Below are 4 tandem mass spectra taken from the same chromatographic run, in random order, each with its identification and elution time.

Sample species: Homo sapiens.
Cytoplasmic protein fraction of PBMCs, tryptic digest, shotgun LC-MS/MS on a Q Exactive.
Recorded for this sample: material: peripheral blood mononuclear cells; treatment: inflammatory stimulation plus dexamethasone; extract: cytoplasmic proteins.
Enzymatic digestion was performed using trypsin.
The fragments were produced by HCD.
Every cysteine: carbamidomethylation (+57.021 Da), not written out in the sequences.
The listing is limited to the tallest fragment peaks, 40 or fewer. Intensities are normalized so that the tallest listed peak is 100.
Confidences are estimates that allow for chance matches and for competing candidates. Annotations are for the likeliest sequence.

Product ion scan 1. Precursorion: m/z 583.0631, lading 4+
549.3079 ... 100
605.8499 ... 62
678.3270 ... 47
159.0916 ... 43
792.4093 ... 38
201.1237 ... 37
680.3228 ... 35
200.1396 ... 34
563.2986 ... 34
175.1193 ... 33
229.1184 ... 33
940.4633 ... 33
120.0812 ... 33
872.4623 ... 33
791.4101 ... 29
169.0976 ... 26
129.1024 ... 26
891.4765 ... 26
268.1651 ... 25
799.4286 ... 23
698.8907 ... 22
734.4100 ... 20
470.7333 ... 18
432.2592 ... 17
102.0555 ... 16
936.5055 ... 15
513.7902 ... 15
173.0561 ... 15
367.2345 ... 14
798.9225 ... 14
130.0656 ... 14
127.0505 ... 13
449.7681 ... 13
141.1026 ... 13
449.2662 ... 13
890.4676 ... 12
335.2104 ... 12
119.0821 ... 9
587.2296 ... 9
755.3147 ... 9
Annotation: 102.0555 is imm(E), 120.0812 is imm(F), 141.1026 is int PA-CO, 159.0916 is imm(W), 169.0976 is int PA, 175.1193 is y1, 201.1237 is a2, 229.1184 is b2, 335.2104 is y6++, 449.2662 is y8++, 449.7681 is y8++ isotope, 513.7902 is y9++, 549.3079 is y10++, 605.8499 is y11++, 698.8907 is y12++, 734.4100 is y13++, 798.9225 is y14++, 799.4286 is y14++ isotope, 872.4623 is y15++, 936.5055 is y16++
Top candidate: VETQKFEAWLAEVEGRLPAR (99%)
tR = 190.5 min

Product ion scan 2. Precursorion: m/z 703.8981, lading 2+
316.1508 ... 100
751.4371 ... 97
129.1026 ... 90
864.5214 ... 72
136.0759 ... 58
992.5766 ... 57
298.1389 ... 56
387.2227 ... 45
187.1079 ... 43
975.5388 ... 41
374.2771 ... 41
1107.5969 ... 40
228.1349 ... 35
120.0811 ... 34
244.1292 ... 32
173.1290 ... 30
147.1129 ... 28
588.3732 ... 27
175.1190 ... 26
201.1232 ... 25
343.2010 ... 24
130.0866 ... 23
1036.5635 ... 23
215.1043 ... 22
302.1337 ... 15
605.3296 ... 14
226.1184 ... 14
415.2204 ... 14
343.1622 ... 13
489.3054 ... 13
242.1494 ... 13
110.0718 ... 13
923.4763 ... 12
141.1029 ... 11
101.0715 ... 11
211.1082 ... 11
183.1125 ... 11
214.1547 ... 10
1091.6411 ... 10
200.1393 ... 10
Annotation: 101.0715 is imm(Q), 129.1026 is y1-H2O, 130.0866 is y1-NH3, 136.0759 is imm(Y), 147.1129 is y1, 173.1290 is a2, 183.1125 is b2-H2O, 187.1079 is int DV-CO, 200.1393 is int VQ-CO, 201.1232 is b2, 214.1547 is int QI-CO, 215.1043 is int DV, 228.1349 is int VQ, 242.1494 is int QI, 244.1292 is int DK, 298.1389 is b3-H2O, 302.1337 is int SDV, 316.1508 is b3, 343.1622 is int DVQ, 343.2010 is int VDK, 374.2771 is y3, 387.2227 is a4, 415.2204 is b4, 489.3054 is y4, 588.3732 is y5, 751.4371 is y6, 864.5214 is y7, 992.5766 is y8, 1091.6411 is y9
Top candidate: LSDVQIYVDKVK (99%)
tR = 74.5 min

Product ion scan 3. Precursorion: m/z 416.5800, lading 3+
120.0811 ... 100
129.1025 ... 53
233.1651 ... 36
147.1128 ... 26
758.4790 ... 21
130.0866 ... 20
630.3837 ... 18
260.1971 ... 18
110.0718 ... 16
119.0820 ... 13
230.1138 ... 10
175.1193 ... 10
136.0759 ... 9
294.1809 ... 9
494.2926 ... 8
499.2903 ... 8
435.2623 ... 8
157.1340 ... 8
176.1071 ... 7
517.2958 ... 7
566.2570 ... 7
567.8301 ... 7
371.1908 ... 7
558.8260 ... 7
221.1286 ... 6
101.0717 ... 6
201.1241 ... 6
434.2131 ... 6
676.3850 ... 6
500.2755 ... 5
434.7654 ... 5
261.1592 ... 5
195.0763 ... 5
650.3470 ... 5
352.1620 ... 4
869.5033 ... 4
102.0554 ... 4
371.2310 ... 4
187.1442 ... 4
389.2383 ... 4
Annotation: 101.0717 is imm(Q), 102.0554 is imm(E), 120.0811 is imm(F), 129.1025 is y1-H2O, 130.0866 is y1-NH3, 147.1128 is y1, 230.1138 is int TQ, 233.1651 is a2, 260.1971 is y2, 261.1592 is b2, 371.1908 is int LQE, 371.2310 is y3-H2O, 389.2383 is y3, 434.7654 is y7-H2O++, 435.2623 is y7-NH3++, 494.2926 is y8++, 499.2903 is y4-H2O, 500.2755 is y4-NH3, 517.2958 is y4, 558.8260 is y9-H2O++, 567.8301 is y9++, 630.3837 is y5, 758.4790 is y6, 869.5033 is y7-NH3
Top candidate: LFTQKLQELK (90%)
tR = 57.7 min

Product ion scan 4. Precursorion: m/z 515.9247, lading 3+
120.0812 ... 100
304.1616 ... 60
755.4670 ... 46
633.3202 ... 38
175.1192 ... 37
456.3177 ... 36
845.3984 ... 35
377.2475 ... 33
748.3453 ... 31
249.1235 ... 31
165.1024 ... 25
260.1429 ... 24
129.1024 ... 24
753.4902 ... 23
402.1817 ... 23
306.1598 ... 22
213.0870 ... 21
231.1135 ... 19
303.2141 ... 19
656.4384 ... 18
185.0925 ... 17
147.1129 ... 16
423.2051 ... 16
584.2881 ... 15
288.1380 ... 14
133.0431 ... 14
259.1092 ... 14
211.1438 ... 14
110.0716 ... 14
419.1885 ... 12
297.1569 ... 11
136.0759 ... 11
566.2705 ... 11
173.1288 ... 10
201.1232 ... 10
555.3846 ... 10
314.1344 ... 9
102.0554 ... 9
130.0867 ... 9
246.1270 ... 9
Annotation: 102.0554 is imm(E), 175.1192 is y1, 260.1429 is a2, 288.1380 is b2, 304.1616 is y2, 314.1344 is int PDT, 402.1817 is b3, 419.1885 is y3, 423.2051 is y7++, 584.2881 is b5-H2O, 633.3202 is y5, 748.3453 is y6, 845.3984 is y7
Top candidate: [Carbamyl]-MINLSVPDTIDER (99%)
tR = 120.5 min